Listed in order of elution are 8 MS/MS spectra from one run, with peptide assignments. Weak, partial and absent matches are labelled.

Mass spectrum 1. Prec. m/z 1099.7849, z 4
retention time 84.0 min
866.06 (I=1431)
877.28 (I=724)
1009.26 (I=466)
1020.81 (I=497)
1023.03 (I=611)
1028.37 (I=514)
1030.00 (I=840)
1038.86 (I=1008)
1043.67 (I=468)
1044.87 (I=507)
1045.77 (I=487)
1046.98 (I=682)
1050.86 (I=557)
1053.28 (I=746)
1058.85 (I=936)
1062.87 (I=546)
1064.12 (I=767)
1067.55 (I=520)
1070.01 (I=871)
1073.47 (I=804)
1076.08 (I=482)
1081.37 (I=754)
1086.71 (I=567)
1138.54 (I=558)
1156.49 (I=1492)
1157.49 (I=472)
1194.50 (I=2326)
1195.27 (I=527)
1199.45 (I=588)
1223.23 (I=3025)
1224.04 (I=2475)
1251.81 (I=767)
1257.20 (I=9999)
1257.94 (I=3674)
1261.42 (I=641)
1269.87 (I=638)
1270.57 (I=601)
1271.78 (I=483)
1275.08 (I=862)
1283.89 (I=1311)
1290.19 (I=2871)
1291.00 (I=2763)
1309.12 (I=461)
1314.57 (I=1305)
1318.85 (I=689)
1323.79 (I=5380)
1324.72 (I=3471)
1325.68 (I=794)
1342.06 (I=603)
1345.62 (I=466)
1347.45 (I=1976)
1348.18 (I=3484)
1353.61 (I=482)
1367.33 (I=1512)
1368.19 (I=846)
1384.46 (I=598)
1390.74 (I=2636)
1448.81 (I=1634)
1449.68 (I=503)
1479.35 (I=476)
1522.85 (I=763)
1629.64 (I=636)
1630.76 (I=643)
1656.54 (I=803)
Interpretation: LN[+0.9840]QATVTSNRPGLFYGQC[+57.0215]SEIC[+57.0215]GSNHSFMPIVLEMVPLK (long shot, 25%); or LNQATVTSN[+0.9840]RPGLFYGQC[+57.0215]SEIC[+57.0215]GSNHSFMPIVLEMVPLK (long shot, 20%); or LNQ[+0.9840]ATVTSNRPGLFYGQC[+57.0215]SEIC[+57.0215]GSNHSFMPIVLEMVPLK (long shot, 15%); or LNQATVTSNRPGLFYGQ[+0.9840]C[+57.0215]SEIC[+57.0215]GSNHSFMPIVLEMVPLK (long shot, 10%)
The peaks do not settle the modification site.
Measured neutral mass: 4395.110 Da
Assignments under the best match: 1138.54 is y10, 1030.00 is y18^2, 1275.08 is y22^2, 1367.33 is y24^2, 1448.81 is y25^2, 1156.49 is y30^3, 1223.23 is y32^3, 1257.20 is y33^3, 1290.19 is y34^3, 1323.79 is y35^3, 1353.61 is b13, 1314.57 is b35^3, 1251.81 is y11-18, 1194.50 is y21^2 or y31^3, 1347.45 is b36^3 or y36^3

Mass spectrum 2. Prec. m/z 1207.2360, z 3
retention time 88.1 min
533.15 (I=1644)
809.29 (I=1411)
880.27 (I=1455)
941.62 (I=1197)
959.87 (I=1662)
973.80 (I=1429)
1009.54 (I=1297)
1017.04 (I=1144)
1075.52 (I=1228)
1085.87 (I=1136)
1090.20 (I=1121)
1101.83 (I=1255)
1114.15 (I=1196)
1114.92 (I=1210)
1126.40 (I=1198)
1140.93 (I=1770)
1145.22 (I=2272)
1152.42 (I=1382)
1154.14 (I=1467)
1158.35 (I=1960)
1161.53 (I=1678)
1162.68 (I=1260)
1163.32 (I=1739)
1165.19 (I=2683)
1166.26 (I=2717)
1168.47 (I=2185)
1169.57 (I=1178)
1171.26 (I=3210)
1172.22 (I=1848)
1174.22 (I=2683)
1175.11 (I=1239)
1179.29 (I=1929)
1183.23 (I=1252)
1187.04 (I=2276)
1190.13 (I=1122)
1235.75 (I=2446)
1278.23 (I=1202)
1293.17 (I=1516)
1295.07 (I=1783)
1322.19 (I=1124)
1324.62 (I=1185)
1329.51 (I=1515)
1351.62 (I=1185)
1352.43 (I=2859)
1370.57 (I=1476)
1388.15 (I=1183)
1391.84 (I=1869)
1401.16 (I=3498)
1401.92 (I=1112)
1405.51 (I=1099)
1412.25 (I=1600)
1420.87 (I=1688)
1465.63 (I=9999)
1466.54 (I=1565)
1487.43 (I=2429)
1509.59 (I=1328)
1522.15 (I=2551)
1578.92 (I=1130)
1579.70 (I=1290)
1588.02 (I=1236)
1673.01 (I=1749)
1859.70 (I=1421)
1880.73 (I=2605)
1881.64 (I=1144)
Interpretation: TYLQALPYFDRLDYVSMMC[+57.0215]NEQ[+0.9840]AYSIAVEK (long shot, 35%)
Measured neutral mass: 3618.686 Da
Assignments: 809.29 is y7, 1009.54 is y9, 1126.40 is y19^2, 1465.63 is y24^2, 973.80 is b16^2, 1370.57 is b22^2, 1588.02 is b26^2, 1673.01 is b28^2, 1351.62 is b11-17, 880.27 is y8 or b14^2, 1522.15 is y25^2 or b25-18^2, 1578.92 is b26-18^2 or b13-18

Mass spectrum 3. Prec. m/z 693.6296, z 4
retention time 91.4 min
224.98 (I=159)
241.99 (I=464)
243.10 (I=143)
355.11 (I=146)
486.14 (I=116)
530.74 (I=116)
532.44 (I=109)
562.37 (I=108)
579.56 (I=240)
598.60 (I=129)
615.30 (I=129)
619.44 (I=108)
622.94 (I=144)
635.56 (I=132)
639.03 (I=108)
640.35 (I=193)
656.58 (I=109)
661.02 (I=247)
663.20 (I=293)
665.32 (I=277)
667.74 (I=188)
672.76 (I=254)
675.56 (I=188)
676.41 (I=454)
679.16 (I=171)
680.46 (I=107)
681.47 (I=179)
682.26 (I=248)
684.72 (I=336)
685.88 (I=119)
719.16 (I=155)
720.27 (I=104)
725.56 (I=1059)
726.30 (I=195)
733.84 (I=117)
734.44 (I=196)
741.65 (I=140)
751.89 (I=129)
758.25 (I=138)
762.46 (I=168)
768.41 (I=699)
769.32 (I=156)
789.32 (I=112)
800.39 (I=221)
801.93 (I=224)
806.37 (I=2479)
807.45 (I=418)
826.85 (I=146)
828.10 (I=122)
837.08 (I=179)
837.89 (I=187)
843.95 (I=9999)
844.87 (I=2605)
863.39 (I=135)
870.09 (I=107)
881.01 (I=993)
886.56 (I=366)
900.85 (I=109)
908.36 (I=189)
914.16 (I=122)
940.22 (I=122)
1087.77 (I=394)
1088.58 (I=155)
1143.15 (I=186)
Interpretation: LQLLEPFDKWDGKDLEDLQ[+0.9840]ILIK via the M+1 peak (very likely, 85%)
Explained intensity: 20%; Measured neutral mass: 2770.489 Da (M+1 peak); Residues whose order the peaks leave open: Q2-L3, P6-G12, K13-K23
Assignments: 665.32 is y11^2, 1087.77 is y18^2, 725.56 is y18^3, 768.41 is y19^3, 806.37 is y20^3, 886.56 is y22^3, 676.41 is b6-18

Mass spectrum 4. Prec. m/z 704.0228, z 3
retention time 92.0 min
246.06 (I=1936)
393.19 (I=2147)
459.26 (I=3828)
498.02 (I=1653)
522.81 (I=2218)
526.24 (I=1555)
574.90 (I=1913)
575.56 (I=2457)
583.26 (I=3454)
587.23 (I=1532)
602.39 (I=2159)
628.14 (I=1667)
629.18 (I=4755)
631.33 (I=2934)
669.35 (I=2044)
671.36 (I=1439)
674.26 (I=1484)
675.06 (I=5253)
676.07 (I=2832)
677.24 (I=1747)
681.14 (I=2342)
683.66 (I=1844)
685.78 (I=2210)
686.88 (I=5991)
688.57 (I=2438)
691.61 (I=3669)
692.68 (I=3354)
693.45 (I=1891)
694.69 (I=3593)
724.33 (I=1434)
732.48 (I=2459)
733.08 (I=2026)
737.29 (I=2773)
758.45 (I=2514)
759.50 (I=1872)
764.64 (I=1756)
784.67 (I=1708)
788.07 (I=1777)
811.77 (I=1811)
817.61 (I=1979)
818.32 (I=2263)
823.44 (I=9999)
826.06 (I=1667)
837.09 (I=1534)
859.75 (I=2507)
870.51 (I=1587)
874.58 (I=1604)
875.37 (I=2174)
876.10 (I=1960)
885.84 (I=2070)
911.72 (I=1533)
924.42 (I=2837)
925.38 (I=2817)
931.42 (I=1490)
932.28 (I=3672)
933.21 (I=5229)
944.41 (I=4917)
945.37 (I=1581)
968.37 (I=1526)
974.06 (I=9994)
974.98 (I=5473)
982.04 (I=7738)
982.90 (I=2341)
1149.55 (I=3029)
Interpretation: YMNSGPVVAM[+15.9949]VWEGLNVVK via the M+1 peak (long shot, 25%)
Measured neutral mass: 2109.047 Da (M+1 peak)
Assignments: 246.06 is y2, 459.26 is y4, 629.18 is y6, 758.45 is y7, 944.41 is y8, 631.33 is y11^2, 681.14 is y12^2, 583.26 is b11^2, 826.06 is b15^2, 932.28 is b17^2, 982.04 is b18^2, 945.37 is y8 isotope

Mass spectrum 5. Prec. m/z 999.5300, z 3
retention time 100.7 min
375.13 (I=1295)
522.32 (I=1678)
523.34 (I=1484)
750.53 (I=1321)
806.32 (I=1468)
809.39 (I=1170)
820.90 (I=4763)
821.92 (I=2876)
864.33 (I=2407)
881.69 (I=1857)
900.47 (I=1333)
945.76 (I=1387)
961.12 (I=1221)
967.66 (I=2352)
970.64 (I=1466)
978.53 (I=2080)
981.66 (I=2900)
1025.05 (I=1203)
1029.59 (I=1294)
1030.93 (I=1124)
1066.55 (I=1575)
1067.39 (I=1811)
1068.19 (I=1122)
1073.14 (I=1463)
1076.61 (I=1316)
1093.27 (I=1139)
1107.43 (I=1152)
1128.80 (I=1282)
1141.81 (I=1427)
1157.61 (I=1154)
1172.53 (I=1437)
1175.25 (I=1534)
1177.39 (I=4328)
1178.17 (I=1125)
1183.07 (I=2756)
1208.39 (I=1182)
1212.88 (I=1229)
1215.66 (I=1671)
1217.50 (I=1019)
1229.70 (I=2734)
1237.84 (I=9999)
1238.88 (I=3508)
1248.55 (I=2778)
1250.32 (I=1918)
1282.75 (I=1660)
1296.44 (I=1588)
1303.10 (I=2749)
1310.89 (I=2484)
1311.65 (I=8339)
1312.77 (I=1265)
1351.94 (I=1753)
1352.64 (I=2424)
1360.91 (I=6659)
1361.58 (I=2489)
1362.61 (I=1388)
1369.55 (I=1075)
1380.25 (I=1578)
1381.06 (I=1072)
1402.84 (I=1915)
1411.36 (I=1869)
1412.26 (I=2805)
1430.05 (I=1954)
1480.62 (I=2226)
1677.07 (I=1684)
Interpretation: KLQPNLYVVAELFTGSEELDNIFVTR via the M+1 peak (toss-up, 45%); or KLQPN[+0.9840]LYVVAELFTGSEELDNIFVTR (long shot, 15%); or KLQ[+0.9840]PNLYVVAELFTGSEELDNIFVTR (long shot, 15%); or KLQPNLYVVAELFTGSEELDN[+0.9840]IFVTR (long shot, 15%)
Measured neutral mass: 2995.568 Da (M+1 peak)
Assignments under the best match: 375.13 is y3, 522.32 is y4, 864.33 is y7, 1480.62 is y13, 1208.39 is y21^2, 809.39 is b14^2, 945.76 is b17^2, 1066.55 is b19^2, 1237.84 is b22^2, 1311.65 is b23^2, 1360.91 is b24^2, 1411.36 is b25^2, 1361.58 is y12-18, 1351.94 is b24-18^2 or b12-17, 1362.61 is y12-18 isotope

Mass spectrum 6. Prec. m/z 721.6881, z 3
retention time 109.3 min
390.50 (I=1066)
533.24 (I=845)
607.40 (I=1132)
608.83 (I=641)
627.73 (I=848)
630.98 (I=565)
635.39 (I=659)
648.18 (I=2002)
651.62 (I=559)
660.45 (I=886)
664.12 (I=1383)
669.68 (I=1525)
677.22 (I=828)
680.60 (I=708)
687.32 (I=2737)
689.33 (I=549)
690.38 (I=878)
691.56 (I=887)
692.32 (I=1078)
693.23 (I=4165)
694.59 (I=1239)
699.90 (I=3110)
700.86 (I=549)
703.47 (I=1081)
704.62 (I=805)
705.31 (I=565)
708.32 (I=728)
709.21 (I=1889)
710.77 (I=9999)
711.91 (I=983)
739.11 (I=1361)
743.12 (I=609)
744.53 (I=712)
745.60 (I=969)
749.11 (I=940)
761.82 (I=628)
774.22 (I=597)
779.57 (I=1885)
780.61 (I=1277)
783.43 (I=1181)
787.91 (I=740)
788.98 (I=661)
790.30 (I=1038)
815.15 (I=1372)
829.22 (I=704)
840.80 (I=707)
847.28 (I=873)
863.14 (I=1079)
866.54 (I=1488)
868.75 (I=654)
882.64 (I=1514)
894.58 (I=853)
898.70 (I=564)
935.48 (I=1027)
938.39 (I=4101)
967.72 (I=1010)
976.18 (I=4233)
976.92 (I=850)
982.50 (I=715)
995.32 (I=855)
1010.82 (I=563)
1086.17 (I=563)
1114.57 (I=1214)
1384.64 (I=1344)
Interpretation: LVYMGLLGYCTGLMDNMLR (near certain, 99%)
Precursor mass error: +1.3 ppm; Explained intensity: 28%; Measured neutral mass: 2162.042 Da; Residues whose order the peaks leave open: L1-V2, M4-L6, Y9-L13, N16-M17
Assignments: 533.24 is y4, 648.18 is y5, 687.32 is y12^2, 894.58 is y16^2, 976.18 is y17^2, 677.22 is b6, 790.30 is b7, 847.28 is b8, 1384.64 is b13, 693.23 is b13^2, 938.39 is b17^2, 995.32 is b18^2

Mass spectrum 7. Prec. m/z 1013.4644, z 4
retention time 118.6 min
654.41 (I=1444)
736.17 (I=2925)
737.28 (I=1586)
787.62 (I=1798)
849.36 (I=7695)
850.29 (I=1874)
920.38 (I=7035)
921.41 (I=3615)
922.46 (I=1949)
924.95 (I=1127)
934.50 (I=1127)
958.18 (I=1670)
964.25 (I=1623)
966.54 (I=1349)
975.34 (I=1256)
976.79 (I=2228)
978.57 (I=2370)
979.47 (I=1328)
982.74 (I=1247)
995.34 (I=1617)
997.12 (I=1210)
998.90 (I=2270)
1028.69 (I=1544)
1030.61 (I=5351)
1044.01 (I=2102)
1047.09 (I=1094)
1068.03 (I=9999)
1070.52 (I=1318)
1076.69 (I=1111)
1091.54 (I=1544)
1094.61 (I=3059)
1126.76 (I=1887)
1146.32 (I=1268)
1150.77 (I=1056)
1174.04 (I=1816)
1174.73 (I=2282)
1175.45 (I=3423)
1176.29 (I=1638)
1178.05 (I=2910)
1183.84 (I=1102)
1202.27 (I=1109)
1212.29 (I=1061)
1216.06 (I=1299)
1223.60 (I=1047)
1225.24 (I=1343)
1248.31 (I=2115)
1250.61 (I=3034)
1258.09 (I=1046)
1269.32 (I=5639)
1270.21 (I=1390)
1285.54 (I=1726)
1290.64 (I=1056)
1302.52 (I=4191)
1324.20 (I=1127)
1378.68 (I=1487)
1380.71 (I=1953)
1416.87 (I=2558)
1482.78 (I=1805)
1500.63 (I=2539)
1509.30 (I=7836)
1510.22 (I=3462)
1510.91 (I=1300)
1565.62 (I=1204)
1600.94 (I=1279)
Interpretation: GILGYTEDQVVSC[+57.0215]DFNSNSHSSTFDAGAGIALNDN[+0.9840]FVK (toss-up, 45%); or GILGYTEDQVVSC[+57.0215]DFNSNSHSSTFDAGAGIALN[+0.9840]DNFVK (toss-up, 40%)
The peaks do not settle the modification site.
Measured neutral mass: 4049.828 Da
Assignments under the best match: 1091.54 is y10, 1290.64 is y13, 849.36 is b8, 1175.45 is b11, 1044.01 is b19^2, 1416.87 is b26^2, 1509.30 is b29^2, 1565.62 is b30^2, 1176.29 is b11 isotope

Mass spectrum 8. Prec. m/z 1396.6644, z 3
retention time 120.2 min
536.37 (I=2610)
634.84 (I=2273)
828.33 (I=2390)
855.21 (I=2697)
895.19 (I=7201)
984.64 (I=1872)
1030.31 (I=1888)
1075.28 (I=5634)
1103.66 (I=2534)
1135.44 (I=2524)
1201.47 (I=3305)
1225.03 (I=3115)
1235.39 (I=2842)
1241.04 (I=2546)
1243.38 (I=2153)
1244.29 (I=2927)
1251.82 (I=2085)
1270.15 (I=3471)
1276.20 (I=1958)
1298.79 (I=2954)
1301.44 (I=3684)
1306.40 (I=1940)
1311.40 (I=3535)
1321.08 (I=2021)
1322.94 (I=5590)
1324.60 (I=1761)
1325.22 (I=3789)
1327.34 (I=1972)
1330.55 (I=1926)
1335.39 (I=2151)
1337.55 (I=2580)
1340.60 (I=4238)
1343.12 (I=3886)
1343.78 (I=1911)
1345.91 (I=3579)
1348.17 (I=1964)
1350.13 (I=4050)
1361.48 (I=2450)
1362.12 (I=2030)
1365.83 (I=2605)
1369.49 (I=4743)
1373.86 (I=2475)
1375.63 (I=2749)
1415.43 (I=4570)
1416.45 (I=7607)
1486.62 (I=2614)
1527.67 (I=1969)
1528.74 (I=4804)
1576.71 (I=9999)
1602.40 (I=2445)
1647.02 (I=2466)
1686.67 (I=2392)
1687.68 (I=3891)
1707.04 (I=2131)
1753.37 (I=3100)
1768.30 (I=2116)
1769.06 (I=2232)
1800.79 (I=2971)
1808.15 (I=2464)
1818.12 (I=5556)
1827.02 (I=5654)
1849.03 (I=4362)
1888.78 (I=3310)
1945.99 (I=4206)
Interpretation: MLGQTPTKEELDAIIEEVDEDGSGTIDFEEFLVMMVR via the M+1 peak (very likely, 85%)
Explained intensity: 20%; Measured neutral mass: 4186.971 Da (M+1 peak); Residues whose order the peaks leave open: M1-D12, A13-I14, I15-E20, D21-S23, G24-T25, D27-E30, F31-V33, M34-R37
Assignments: 536.37 is y4, 895.19 is y7, 1415.43 is y11, 1528.74 is y12, 1686.67 is y14, 1945.99 is y17, 1343.78 is b12, 1527.67 is b14, 1647.02 is b30^2, 1135.44 is y9-18, 1321.08 is b25-18^2, 1330.55 is y23^2 or b25^2, 1768.30 is b32-17^2 or b32-18^2

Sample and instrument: Digestion: trypsin. Fragmentation | CID. Fragment masses are of low resolution, good to about 0.5 m/z.